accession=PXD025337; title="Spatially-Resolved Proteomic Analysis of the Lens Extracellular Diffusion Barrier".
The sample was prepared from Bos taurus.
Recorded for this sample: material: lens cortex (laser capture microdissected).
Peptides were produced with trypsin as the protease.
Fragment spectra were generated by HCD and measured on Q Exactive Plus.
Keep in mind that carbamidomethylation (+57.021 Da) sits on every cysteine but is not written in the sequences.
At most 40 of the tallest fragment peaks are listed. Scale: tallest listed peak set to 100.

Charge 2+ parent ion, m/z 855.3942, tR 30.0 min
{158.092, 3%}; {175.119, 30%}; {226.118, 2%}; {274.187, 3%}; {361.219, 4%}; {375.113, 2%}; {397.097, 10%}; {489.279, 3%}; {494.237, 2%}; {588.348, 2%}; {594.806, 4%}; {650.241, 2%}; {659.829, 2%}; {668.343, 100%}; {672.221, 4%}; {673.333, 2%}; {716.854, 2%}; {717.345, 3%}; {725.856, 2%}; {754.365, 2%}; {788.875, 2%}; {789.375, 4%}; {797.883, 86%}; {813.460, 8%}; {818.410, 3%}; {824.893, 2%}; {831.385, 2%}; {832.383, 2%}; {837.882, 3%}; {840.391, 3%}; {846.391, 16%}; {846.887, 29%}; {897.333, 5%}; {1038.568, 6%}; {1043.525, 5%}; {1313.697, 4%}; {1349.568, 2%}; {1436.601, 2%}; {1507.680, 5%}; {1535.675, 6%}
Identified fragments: y1 (175.119), y2 (274.187), y3 (361.219), y4 (489.279), y5 (588.348), y7 (813.460), y9 (1038.568), y12 (1313.697), y13++ (725.856), y14++ (754.365), y15++ (797.883), b4 (397.097), b7 (672.221), b9 (897.333), b13 (1349.568), b14 (1436.601), b15 (1535.675), y1-NH3 (158.092), y13-H2O++ (716.854), y13-NH3++ (717.345), y15-H2O++ (788.875), y15-NH3++ (789.375), a15 (1507.680), parent-H2O++ (846.391), parent-NH3++ (846.887), internal PQ (226.118)
Call: DSGDFGAPQPQVQSVR + a sodium ion in place of a proton (+21.982 Da) (site open) - 0.90
From protein: Beta-crystallin B2 (CRYBB2, P02522); Residues: 173-188; Protein's organism: Bos taurus